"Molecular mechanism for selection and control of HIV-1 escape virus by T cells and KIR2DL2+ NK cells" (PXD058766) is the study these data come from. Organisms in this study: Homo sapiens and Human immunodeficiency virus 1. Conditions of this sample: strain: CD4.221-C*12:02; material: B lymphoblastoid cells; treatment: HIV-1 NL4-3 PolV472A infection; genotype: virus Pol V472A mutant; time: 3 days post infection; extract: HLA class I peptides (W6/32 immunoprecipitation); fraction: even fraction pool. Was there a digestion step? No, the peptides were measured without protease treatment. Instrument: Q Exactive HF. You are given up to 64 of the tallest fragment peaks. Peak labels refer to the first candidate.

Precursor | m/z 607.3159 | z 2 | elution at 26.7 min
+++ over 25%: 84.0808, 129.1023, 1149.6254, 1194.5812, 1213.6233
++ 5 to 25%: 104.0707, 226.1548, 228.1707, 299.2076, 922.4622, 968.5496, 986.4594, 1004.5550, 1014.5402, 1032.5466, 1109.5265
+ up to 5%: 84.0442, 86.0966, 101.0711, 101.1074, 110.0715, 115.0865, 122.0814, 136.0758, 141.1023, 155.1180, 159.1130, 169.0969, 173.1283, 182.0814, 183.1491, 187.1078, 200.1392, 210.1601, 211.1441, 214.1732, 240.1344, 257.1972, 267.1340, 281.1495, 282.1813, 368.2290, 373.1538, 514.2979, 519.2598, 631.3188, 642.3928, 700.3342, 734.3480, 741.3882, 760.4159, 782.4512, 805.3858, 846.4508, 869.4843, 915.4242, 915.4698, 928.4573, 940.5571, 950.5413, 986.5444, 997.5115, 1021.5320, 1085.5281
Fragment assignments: y1 +Y at 182.0814, y2 +V at 281.1495, y6 at 700.3342, y8 +SQ at 915.4242, y9 +A at 986.4594, y10 +V at 1085.5281, b2 +KV at 228.1707, b3 +A at 299.2076, b5 +SQ at 514.2979, b6 +K at 642.3928, b8 +GM(ox) at 846.4508, b10 +SV at 1032.5466, y9-CH4SO at 922.4622, y10-CH4SO at 1021.5320, b2-H2O at 210.1601, b2-NH3 at 211.1441, b3-NH3 at 282.1813, b4-H2O at 368.2290, b8-CH4SO at 782.4512, b9-CH4SO at 869.4843, b9-H2O at 915.4698, b10-CH4SO at 968.5496, b10-H2O at 1014.5402, a1 at 101.1074, a10 at 1004.5550, prec at 1213.6233, immonium Q-NH3 at 84.0442, immonium K-NH3 at 84.0808, immonium Q at 101.0711, immonium Y at 136.0758
Candidates, best first:
* KVASQKGM(ox)SVY, 99%
PTMs: oxidation on M8
Formula: C52H88N14O17S
Monoisotopic mass: 1212.6173 Da
Cleavages seen: 8 of 10
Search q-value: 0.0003
Species: Homo sapiens
Precursor neutral mass: 1212.617 Da